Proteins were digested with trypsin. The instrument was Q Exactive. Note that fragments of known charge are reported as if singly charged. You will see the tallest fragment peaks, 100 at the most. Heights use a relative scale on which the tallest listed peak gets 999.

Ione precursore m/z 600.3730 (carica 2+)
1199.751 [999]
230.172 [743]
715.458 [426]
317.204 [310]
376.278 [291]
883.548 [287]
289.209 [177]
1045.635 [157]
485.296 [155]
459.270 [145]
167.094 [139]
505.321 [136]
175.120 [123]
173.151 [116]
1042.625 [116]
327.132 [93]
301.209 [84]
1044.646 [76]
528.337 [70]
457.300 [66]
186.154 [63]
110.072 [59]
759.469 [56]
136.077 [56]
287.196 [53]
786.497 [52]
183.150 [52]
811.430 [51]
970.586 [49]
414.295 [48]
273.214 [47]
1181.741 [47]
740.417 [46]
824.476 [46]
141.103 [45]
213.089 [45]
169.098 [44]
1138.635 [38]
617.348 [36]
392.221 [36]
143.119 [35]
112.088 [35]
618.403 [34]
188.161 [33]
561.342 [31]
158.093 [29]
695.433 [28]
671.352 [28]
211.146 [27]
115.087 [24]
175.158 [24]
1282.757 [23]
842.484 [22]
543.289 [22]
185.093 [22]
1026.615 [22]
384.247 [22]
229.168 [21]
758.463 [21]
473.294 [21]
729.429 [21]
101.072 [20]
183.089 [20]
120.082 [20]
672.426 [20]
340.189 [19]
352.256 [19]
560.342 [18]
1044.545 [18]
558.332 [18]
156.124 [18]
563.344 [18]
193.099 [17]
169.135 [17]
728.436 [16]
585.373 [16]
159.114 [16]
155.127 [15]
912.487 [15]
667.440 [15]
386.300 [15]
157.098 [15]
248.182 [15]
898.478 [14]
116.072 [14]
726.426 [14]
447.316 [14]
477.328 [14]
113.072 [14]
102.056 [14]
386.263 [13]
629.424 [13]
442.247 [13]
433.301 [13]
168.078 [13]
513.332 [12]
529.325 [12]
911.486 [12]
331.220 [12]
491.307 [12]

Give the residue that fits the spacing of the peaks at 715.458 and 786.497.
The two peaks differ by 71.039; this matches alanine (A), residue mass 71.037.

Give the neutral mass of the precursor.
Applying (m/z − 1.00728) × 2 yields 1198.731 Da.

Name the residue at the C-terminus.
Lysine, written K.

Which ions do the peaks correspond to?
102.06 (E immonium), 230.17 (whole tag), 289.21 (a1), 317.20 (b1), 340.19 (int(PIE)), 376.28 (y1), 386.26 (a2), 457.30 (a3), 485.30 (b3), 505.32 (y2), 618.40 (y3), 667.44 (a5), 695.43 (b5), 715.46 (y4), 786.50 (y5), 824.48 (b6), 883.55 (y6), 1199.75 (precursor)

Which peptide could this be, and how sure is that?
[+229.1629]-SPAPIEK[+229.1629] - 99%

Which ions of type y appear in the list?
y1, y2, y3, y4, y5 and y6.

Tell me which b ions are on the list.
b1, b3, b5 and b6.

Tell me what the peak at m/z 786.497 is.
The ion at m/z 786.497 is y5, corresponding to the last 5 residues (APIEK), charge 1+.